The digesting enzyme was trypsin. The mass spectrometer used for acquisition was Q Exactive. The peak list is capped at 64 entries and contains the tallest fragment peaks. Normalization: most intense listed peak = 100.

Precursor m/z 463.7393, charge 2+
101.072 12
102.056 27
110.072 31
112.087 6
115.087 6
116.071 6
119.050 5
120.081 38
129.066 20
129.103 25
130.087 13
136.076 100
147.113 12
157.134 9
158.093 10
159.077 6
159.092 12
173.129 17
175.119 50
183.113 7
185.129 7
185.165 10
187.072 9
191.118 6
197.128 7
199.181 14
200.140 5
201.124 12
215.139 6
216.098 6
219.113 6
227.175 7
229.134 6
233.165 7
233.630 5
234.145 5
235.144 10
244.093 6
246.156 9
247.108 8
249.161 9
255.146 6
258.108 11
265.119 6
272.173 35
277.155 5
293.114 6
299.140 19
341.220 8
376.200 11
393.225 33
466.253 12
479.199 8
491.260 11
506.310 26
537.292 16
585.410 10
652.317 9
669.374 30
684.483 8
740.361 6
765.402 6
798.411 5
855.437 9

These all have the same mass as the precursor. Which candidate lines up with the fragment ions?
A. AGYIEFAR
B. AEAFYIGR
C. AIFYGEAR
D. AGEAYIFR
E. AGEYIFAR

E; AGEYIFAR. Matching the b and y ions to the spectrum gives 6 for A, 2 for B, 4 for C, 6 for D and 9 for E.

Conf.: secure
Fragment ions: 101.07 [a2], 102.06 [imm E], 112.09 [imm R-NH3], 120.08 [imm F], 129.07 [b2], 136.08 [imm Y], 158.09 [y1-NH3], 159.08 [int(GE-CO)], 175.12 [y1], 187.07 [int(GE)], 191.12 [int(FA-CO)], 219.11 [int(FA)], 246.16 [y2], 249.16 [int(YI-CO)], 258.11 [b3], 265.12 [int(EY-CO)], 277.16 [int(YI)], 293.11 [int(EY)], 376.20 [y3-NH3], 393.23 [y3], 506.31 [y4], 669.37 [y5], 798.41 [y6], 855.44 [y7]